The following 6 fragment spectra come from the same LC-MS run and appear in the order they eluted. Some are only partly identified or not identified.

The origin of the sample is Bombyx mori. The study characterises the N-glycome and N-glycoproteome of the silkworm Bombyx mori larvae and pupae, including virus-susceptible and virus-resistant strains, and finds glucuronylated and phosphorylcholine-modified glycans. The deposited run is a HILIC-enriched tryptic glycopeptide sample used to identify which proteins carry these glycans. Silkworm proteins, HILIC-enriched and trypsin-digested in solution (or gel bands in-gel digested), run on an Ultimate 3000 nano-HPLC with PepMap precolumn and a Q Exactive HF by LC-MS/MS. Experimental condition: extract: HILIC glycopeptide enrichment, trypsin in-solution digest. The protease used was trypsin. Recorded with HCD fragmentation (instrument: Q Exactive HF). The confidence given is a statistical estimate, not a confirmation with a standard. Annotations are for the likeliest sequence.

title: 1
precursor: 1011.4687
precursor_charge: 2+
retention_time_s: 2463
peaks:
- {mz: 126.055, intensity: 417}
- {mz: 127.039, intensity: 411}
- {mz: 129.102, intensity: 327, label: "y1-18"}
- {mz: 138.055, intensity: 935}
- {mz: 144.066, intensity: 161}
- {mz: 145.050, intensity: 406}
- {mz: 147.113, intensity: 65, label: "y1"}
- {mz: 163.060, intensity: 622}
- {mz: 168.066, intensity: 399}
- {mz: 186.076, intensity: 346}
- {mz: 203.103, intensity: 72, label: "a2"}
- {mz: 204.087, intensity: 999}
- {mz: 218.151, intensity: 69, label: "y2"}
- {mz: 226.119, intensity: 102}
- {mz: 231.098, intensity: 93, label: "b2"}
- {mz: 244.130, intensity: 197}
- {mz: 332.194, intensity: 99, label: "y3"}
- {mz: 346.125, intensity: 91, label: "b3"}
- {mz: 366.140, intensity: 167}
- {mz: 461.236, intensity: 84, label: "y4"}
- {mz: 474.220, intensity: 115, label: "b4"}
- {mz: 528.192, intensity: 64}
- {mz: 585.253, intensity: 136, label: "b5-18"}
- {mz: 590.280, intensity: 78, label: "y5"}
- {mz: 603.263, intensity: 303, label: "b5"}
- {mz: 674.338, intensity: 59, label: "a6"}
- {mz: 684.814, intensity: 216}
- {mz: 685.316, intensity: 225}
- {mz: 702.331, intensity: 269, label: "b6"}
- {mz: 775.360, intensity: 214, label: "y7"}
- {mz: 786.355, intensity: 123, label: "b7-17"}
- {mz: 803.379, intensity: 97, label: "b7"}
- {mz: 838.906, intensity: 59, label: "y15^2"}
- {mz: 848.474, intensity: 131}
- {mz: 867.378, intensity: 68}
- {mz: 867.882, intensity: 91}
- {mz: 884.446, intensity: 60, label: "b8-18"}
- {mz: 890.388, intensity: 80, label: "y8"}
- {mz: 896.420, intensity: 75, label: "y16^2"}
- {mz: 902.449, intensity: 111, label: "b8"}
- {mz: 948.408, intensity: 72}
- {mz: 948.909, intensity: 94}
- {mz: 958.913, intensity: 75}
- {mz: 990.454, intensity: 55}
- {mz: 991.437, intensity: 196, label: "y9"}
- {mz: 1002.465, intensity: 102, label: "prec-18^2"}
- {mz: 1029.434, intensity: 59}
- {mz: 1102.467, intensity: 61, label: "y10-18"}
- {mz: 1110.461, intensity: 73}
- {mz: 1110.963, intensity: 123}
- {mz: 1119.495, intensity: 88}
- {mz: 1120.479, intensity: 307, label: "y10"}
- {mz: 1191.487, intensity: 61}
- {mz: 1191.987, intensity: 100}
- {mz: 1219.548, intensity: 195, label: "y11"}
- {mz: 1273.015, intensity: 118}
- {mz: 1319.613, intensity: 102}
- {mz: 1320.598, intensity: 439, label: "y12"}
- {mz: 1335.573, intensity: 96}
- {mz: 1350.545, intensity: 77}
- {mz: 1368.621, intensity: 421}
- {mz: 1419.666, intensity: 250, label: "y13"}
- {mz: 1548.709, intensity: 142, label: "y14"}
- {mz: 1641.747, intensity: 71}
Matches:
* TEDKEVTVETN[Deamidated]GQEENAK (99%)

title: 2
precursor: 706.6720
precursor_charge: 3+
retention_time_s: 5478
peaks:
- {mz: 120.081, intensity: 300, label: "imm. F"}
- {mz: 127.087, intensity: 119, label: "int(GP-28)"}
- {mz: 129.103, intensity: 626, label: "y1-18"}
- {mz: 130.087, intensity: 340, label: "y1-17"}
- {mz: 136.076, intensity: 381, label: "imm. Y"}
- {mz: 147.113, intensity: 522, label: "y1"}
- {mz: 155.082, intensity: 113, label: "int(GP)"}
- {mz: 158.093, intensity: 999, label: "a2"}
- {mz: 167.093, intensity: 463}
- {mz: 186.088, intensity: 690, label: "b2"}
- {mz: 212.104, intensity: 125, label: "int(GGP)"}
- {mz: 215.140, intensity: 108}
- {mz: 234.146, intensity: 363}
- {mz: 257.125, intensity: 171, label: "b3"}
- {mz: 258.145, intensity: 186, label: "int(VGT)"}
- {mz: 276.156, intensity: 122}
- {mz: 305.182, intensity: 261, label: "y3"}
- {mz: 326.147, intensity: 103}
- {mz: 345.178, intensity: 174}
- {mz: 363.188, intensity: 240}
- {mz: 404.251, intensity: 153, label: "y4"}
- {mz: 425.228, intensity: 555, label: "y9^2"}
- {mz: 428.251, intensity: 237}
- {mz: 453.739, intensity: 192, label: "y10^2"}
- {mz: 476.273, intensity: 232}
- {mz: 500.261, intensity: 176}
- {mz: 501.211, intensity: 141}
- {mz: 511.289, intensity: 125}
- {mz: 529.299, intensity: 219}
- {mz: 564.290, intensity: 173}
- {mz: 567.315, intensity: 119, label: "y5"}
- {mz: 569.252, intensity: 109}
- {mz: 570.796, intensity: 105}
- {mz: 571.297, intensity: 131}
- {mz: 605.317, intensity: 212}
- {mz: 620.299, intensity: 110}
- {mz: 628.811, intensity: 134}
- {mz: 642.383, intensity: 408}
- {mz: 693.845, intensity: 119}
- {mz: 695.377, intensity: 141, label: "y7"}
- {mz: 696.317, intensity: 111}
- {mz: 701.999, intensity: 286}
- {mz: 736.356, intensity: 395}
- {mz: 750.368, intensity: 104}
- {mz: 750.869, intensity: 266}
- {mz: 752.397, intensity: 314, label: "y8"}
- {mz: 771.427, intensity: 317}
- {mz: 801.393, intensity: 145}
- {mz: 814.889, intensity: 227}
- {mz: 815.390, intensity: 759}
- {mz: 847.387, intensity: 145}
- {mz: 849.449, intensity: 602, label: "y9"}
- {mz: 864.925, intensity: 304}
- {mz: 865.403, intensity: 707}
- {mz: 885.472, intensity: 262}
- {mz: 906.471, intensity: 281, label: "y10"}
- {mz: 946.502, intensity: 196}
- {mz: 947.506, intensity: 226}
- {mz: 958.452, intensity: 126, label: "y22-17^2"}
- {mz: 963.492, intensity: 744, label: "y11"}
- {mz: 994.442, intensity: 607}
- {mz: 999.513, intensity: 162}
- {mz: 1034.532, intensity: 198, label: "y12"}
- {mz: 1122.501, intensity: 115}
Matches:
* [Carbamidomethyl]-GAAGGFYTGSGTAGGPGGAYVGTK (60%)
* anything else (40%)

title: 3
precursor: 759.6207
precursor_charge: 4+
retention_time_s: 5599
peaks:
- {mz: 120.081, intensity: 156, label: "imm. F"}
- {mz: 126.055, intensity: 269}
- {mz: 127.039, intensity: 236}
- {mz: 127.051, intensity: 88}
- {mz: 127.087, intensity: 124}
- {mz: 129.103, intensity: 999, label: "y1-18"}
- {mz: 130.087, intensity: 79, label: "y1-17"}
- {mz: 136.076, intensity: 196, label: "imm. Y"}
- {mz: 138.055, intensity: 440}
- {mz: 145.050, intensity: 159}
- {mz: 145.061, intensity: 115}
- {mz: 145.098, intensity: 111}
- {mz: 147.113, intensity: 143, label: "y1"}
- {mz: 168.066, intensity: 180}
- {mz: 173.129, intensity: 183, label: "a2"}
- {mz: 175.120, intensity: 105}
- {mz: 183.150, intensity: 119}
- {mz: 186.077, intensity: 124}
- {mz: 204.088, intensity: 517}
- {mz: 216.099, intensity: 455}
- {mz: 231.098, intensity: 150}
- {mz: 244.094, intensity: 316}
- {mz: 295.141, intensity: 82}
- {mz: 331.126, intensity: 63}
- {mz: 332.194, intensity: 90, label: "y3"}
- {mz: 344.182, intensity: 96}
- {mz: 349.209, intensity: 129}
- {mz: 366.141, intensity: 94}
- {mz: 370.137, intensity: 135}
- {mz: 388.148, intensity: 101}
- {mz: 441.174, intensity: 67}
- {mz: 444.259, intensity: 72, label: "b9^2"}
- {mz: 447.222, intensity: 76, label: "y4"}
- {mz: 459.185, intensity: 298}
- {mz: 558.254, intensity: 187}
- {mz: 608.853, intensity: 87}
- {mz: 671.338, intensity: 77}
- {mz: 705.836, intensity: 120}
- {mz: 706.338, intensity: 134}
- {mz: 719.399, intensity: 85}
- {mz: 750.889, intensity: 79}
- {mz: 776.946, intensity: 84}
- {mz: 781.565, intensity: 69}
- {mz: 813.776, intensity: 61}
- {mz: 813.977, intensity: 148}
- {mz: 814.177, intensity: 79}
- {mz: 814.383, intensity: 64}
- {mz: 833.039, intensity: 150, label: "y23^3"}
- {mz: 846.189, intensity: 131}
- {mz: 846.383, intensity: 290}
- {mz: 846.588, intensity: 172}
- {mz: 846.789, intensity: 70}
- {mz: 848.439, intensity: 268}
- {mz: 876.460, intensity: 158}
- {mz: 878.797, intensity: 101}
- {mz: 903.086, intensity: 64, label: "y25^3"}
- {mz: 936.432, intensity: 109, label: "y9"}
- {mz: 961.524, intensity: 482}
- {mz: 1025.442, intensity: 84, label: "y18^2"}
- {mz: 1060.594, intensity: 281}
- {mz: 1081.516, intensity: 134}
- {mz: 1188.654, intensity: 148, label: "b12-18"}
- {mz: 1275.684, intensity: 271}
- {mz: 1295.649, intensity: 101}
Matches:
* SLKPIPGGHVYGESEYTFHSSSDIN[Deamidated]GQK (90%)

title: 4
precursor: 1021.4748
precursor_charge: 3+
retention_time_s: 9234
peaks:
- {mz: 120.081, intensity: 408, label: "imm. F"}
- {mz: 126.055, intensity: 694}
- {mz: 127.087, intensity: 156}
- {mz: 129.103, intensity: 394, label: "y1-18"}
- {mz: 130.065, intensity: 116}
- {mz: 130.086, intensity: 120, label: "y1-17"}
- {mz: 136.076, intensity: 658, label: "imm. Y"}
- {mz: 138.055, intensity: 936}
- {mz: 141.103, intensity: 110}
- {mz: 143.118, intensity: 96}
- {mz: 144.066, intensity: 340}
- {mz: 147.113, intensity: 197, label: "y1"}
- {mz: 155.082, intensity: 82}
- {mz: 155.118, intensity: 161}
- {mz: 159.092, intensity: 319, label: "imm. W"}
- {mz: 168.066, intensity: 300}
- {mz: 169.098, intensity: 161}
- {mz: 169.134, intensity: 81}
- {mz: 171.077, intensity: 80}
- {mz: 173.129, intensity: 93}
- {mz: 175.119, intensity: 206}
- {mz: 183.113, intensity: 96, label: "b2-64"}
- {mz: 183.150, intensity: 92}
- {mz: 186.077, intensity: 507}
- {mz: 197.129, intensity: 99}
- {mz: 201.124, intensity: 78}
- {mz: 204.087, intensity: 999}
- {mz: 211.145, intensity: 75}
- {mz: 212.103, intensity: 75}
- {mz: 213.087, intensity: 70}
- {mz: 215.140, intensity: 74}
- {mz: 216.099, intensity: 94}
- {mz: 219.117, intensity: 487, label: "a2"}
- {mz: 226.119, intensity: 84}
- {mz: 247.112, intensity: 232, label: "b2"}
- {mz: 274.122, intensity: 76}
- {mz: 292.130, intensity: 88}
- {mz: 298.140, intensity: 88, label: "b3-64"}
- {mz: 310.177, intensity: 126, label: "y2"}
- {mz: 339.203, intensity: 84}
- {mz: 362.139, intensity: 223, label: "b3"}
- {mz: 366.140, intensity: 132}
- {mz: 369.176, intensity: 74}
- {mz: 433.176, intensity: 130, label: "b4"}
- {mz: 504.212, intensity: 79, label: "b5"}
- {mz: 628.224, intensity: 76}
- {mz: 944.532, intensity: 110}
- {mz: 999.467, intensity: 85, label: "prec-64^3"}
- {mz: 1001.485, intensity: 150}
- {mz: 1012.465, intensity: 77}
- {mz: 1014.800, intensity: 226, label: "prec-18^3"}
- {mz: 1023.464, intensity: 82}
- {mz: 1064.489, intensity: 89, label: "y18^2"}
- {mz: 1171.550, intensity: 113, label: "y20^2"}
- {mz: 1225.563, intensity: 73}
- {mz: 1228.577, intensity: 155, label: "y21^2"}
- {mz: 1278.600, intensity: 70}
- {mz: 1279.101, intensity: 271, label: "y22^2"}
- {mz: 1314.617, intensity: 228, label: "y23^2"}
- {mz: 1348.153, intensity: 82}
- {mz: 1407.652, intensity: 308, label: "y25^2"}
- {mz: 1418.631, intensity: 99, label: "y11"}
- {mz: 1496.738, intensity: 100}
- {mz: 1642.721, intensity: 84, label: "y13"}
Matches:
* M[Oxidation]VDAATNTLDTGVISHGDC[Carbamidomethyl]WTN[Deamidated]NFLYK with an M+2 precursor (45%)
* M[Oxidation]VDAATNTLDTGVISHGDC[Carbamidomethyl]WTNN[Deamidated]FLYK with an M+2 precursor (45%)

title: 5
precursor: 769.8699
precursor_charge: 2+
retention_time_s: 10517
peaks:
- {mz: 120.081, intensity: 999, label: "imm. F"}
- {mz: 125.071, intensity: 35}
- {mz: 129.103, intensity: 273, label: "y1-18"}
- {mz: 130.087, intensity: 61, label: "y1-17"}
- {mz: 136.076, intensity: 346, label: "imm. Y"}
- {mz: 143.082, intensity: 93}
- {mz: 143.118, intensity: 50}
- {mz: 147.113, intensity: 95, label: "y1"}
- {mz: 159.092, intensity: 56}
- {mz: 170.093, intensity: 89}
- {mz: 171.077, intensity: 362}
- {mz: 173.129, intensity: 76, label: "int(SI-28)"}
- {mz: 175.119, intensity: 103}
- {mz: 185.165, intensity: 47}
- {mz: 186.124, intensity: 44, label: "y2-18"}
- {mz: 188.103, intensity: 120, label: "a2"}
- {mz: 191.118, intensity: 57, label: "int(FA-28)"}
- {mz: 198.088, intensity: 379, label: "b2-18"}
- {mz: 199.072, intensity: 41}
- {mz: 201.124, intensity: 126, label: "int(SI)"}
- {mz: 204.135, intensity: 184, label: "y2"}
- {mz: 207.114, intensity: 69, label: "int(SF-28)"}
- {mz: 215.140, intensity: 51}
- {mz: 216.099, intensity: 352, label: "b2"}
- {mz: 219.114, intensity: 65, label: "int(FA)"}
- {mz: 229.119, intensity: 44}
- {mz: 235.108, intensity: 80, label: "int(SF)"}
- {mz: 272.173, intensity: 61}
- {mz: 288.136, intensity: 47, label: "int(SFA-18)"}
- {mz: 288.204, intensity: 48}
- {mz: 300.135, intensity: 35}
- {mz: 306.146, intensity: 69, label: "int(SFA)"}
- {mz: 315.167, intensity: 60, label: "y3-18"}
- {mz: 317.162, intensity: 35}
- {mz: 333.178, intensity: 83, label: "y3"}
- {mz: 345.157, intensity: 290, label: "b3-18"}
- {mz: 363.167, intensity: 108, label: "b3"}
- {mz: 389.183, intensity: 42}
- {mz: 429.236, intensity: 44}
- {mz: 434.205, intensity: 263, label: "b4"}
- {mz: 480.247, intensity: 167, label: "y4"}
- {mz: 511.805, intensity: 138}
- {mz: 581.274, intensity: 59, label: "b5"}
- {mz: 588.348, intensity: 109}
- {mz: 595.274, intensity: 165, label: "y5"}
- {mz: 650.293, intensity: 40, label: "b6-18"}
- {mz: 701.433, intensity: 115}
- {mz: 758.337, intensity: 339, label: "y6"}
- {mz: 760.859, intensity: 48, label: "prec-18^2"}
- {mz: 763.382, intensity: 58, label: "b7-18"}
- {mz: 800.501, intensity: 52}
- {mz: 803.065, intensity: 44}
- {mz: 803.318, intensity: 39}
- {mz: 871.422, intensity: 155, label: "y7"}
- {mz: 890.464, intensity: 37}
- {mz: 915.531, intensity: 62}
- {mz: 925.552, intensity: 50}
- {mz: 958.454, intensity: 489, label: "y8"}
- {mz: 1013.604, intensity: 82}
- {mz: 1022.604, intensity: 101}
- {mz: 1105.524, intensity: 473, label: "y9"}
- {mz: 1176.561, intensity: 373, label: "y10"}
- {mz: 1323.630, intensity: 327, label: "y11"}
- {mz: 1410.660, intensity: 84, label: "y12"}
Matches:
* [Carbamidomethyl]-ASFAFSIYDFEGK (85%)
* anything else (15%)

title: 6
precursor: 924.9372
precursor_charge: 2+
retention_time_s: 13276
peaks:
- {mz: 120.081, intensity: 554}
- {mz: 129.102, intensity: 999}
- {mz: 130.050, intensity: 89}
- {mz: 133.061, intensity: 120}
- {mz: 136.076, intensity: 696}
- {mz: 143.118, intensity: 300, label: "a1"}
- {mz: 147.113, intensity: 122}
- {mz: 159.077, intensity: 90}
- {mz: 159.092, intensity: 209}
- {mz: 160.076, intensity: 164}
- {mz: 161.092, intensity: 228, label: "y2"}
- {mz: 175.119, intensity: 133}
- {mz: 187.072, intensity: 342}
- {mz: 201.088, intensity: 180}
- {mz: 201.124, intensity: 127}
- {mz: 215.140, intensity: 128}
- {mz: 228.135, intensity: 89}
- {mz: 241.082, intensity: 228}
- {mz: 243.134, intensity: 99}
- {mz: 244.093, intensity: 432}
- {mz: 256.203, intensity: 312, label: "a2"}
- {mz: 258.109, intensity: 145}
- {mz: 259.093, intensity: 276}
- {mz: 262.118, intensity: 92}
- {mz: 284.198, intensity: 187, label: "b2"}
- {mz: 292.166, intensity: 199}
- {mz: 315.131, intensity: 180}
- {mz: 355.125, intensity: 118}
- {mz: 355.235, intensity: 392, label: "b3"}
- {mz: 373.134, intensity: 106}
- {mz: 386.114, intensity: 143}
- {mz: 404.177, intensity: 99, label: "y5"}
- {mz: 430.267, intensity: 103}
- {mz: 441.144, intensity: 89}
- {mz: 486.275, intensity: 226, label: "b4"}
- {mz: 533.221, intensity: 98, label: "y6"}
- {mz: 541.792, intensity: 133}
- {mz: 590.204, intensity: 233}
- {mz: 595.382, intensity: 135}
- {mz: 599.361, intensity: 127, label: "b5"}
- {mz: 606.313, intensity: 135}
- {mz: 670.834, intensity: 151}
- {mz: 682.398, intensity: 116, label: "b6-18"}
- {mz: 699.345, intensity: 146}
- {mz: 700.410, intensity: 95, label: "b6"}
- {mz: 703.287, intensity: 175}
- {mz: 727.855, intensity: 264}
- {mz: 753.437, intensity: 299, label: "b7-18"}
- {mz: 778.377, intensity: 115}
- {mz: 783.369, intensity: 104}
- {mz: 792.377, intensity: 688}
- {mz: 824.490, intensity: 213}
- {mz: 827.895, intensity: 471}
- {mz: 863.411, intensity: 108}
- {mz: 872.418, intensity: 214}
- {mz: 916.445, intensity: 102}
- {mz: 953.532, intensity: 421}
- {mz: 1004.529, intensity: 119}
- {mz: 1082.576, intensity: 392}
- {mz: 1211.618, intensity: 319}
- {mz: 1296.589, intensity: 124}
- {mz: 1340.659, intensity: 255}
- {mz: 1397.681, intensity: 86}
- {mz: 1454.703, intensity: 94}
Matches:
* [Carbamidomethyl]-LIAMLTASAEEEEGGEAA (40%)
* anything else (60%)